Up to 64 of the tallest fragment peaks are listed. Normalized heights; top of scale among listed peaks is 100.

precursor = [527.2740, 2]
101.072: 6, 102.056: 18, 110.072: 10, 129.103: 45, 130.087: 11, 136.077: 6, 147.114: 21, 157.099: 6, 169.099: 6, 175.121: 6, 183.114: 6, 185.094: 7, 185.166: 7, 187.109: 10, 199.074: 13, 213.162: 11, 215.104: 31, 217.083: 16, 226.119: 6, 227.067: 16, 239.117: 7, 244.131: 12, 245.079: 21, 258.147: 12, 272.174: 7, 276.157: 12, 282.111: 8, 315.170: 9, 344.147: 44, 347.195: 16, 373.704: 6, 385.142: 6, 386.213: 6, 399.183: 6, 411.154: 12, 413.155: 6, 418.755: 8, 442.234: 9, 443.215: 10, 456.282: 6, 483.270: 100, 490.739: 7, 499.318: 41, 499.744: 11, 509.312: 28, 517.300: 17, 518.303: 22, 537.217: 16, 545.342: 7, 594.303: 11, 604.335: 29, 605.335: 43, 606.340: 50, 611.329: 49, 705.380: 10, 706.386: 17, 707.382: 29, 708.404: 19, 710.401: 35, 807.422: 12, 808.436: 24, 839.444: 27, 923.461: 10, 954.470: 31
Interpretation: VDEVQPNPR
Estimated confidence: firm
Mass error: +7.9 ppm | Explained intensity: 35% | Cleavages seen: 8 of 8 | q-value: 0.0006 | Protein match: Chromosome partitioning protein, ParB family (SAMN02745219_00801, A0A1M6D2E4) | Measured neutral mass: 1052.533 Da | Stretches of unproven order: none
Ion assignments: 483.27 (y4), 611.33 (y5), 344.15 (b3), 710.40 (y6), 954.47 (y8), 215.10 (b2), 839.44 (y7), 102.06 (Imm-E), 594.30 (y5-17), 187.11 (a2), 443.22 (b4), 272.17 (y2), 101.07 (Imm-Q), 386.21 (y3), 175.12 (y1)

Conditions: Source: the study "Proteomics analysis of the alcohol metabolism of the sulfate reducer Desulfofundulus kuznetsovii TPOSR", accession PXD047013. The sample material stems from Desulfofundulus sp. TPOSR. Sample conditions: strain: TPOSR (DSM 110707); genome: GCF_011393055.1; material: cells; treatment: methanol (20 mM) as electron donor; time: mid-exponential phase. The digestion used trypsin. Run on Orbitrap Exploris 480, fragmented with HCD.